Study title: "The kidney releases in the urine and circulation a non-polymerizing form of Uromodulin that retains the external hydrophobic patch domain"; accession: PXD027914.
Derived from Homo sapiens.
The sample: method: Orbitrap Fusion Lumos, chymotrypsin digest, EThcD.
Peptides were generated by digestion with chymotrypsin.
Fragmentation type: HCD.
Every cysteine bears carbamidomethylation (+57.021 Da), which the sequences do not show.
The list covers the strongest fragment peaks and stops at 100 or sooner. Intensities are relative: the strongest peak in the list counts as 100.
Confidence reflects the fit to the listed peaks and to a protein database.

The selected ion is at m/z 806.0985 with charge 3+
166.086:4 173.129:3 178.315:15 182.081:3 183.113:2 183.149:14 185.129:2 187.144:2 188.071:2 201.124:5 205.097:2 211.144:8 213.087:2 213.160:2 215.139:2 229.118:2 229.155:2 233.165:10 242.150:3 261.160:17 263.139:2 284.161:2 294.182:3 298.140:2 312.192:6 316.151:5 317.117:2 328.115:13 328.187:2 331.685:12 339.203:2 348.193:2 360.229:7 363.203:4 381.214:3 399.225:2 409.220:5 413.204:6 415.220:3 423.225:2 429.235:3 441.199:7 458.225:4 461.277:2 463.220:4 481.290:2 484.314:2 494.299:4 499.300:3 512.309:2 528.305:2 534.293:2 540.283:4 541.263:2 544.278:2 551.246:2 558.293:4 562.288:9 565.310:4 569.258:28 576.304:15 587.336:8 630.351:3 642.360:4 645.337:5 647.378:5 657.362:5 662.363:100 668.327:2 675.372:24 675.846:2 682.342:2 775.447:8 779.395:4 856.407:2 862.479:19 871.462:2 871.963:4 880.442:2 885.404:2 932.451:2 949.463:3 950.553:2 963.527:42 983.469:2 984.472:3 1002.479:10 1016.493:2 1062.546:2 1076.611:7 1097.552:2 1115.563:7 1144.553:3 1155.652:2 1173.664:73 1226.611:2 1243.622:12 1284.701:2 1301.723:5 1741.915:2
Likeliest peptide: IFVTDVPDDIQPITSLPGVARY (confident)
Modifications: none
Monoisotopic mass: 2415.2686 Da
Explained intensity: 83%
Source protein: Delta-aminolevulinic acid dehydratase (ALAD, P13716)
Protein's organism: Homo sapiens
Observed mass: 2415.274 Da
Specificity: one end was not made by the enzyme
Residues the ladder does not order: I1-F2, P7-D9, G18-V19, A20-R21
Interpreted peaks: internal VT-CO at 173.129 | y1 at 182.081 | internal VT-H2O at 183.113 | internal PI-CO at 183.149 | internal IT-CO at 187.144 | internal VT at 201.124 | internal PI at 211.144 | internal PD at 213.087 | internal IT at 215.139 | internal DI at 229.118 | a2 at 233.165 | internal IQ at 242.150 | b2 at 261.160 | internal PIT-H2O at 294.182 | internal VTD-H2O at 298.140 | internal PIT at 312.192 | internal VTD at 316.151 | internal PDD at 328.115 | y6++ at 331.685 | internal IQP at 339.203 | internal FVT at 348.193 | b3 at 360.229 | internal PITS at 399.225 | y3 at 409.220 | internal TDVP at 413.204 | internal VTDV at 415.220 | internal PDDI at 441.199 | b4 at 461.277 | internal FVTD at 463.220 | internal PGVAR at 481.290 | internal PITSL at 512.309 | b5-H2O at 558.293 | y5 at 565.310 | internal PDDIQ at 569.258 | b5 at 576.304 | y11++ at 587.336 | y12-H2O++ at 642.360 | y6-NH3 at 645.337 | a6 at 647.378 | b6-H2O at 657.362 | y6 at 662.363 | b6 at 675.372 | y7 at 775.447 | y8 at 862.479 | y16++ at 871.462 | y16++ M+1 at 871.963 | y9 at 963.527 | b9-H2O at 984.472 | b9 at 1002.479 | y10 at 1076.611 | b10-H2O at 1097.552 | b10 at 1115.563 | y11-H2O at 1155.652 | y11 at 1173.664 | b11 at 1243.622 | y12-NH3 at 1284.701 | y12 at 1301.723 | y16 at 1741.915